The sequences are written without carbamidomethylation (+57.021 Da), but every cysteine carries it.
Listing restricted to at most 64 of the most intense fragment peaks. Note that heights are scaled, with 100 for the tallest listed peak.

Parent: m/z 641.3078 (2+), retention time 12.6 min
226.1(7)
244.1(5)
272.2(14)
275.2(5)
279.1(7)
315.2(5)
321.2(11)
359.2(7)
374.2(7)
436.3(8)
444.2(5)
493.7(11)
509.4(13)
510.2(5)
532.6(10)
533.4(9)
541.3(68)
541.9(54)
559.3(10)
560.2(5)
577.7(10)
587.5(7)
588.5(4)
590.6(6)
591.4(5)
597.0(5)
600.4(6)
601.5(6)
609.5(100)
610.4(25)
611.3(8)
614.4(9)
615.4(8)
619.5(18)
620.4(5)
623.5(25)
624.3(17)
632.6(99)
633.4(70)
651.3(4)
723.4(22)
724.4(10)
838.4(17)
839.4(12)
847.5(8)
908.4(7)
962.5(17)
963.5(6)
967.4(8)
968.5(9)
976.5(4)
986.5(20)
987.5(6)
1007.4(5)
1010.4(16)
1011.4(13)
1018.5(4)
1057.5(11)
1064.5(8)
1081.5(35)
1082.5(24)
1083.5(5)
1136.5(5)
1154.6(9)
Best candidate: TVNEDSM[+15.9949]DVKK 99%
Modifications: oxidation on M7; Formula: C51H88N14O22S; Theoretical neutral mass: 1280.5918 Da; Intensity explained: 34%; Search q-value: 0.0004; Measured neutral mass: 1280.601 Da; Termini: one end was not made by the enzyme
Assignments:
226.1(7) (unassigned)
244.1(5) (unassigned)
272.2(14) (unassigned)
275.2(5) (y2)
279.1(7) (unassigned)
315.2(5) (b3)
321.2(11) (unassigned)
359.2(7) (unassigned)
374.2(7) (y3)
436.3(8) (unassigned)
444.2(5) (b4)
493.7(11) (unassigned)
509.4(13) (unassigned)
510.2(5) (unassigned)
532.6(10) (unassigned)
533.4(9) (unassigned)
541.3(68) (y9++ or b5-H2O)
541.9(54) (unassigned)
559.3(10) (b5)
560.2(5) (unassigned)
577.7(10) (unassigned)
587.5(7) (unassigned)
588.5(4) (unassigned)
590.6(6) (unassigned)
591.4(5) (unassigned)
597.0(5) (unassigned)
600.4(6) (unassigned)
601.5(6) (unassigned)
609.5(100) (unassigned)
610.4(25) (unassigned)
611.3(8) (unassigned)
614.4(9) (unassigned)
615.4(8) (unassigned)
619.5(18) (unassigned)
620.4(5) (unassigned)
623.5(25) (unassigned)
624.3(17) (unassigned)
632.6(99) (prec-H2O++)
633.4(70) (unassigned)
651.3(4) (unassigned)
723.4(22) (y6)
724.4(10) (y6 13C)
838.4(17) (y7)
839.4(12) (unassigned)
847.5(8) (unassigned)
908.4(7) (b8)
962.5(17) (unassigned)
963.5(6) (unassigned)
967.4(8) (y8)
968.5(9) (unassigned)
976.5(4) (unassigned)
986.5(20) (unassigned)
987.5(6) (unassigned)
1007.4(5) (b9)
1010.4(16) (unassigned)
1011.4(13) (unassigned)
1018.5(4) (unassigned)
1057.5(11) (unassigned)
1064.5(8) (y9-NH3)
1081.5(35) (y9)
1082.5(24) (y9 13C)
1083.5(5) (unassigned)
1136.5(5) (unassigned)
1154.6(9) (unassigned)

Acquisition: Experimental condition: run type: standard; material: synthetic tryptic peptide pool. MS/MS on Orbitrap Fusion ETD, fragmentation by CID. Fragments were measured at unit resolution, so match them within 0.5 m/z. Material: synthetic peptides.